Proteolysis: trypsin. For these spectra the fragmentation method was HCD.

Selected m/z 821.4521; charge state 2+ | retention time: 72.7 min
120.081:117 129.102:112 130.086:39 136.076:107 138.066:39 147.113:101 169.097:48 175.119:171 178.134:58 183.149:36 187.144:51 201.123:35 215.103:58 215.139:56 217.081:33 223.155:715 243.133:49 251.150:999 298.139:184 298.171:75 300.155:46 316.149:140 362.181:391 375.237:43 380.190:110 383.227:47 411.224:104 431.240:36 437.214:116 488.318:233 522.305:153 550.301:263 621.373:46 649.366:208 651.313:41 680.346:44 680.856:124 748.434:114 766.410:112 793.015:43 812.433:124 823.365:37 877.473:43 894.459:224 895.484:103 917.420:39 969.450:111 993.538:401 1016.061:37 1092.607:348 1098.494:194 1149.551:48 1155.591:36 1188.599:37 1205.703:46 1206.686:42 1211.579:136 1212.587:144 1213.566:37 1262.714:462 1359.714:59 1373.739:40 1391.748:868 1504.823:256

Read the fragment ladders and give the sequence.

The precursor's neutral mass is 1640.890 Da, given m/z 821.4521 and charge 2+.

For the y series, read from the C-terminus and start from water plus a proton (19.018):
y1 175.119: +156.101 = R
y3 375.237: +200.118 = a gap, perhaps L/I + S, or T + V
y4 488.318: +113.081 = L/I
y6 766.410: +278.092 = a gap, perhaps D + Y, or F + M, or M + M(+15.99)
y7 894.459: +128.049 = Q
y8 993.538: +99.079 = V
y9 1092.607: +99.069 = V
y10 1205.703: +113.096 = L/I
y11 1262.714: +57.011 = G
y12 1391.748: +129.034 = E
y13 1504.823: +113.075 = L/I
MH+ minus the last y ion: 137.07 = H

The b ions, taken from the N-terminus, build up from a proton (1.007):
b2 251.150: +250.143 = a gap, perhaps H + L/I
b3 380.190: +129.040 = E
b4 437.214: +57.024 = G
b5 550.301: +113.087 = L/I
b6 649.366: +99.065 = V
b7 748.434: +99.068 = V

Together the steps give HLEGLVVQ<gap 278.092>L<gap 200.118>R, with each open stretch written as its mass. L = Leu or Ile.

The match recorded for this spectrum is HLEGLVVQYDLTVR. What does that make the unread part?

278.092 Da is YD, whose residues add up to 278.090.
200.118 Da is TV, whose residues add up to 200.116.
The whole peptide comes to 1640.889 Da, against 1640.890 measured.

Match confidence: secure
Assigned peaks: 251.150 = b2, 1391.748 = y12, 223.155 = a2, 1262.714 = y11, 993.538 = y8, 362.181 = b3-H2O, 1092.607 = y9, 550.301 = b5, 1504.823 = y13, 488.318 = y4, 894.459 = y7, 649.366 = b6, 175.119 = y1, 522.305 = a5, 812.433 = precursor-H2O(2+), 437.214 = b4, 748.434 = b7, 766.410 = y6, 380.190 = b3, 136.076 = imm. Y, 215.139 = int LT, 187.144 = int LT-CO, 243.133 = int LE, 300.155 = int LEG, 1205.703 = y10, 621.373 = a6, 375.237 = y3, 1373.739 = y12-H2O, 201.123 = int TV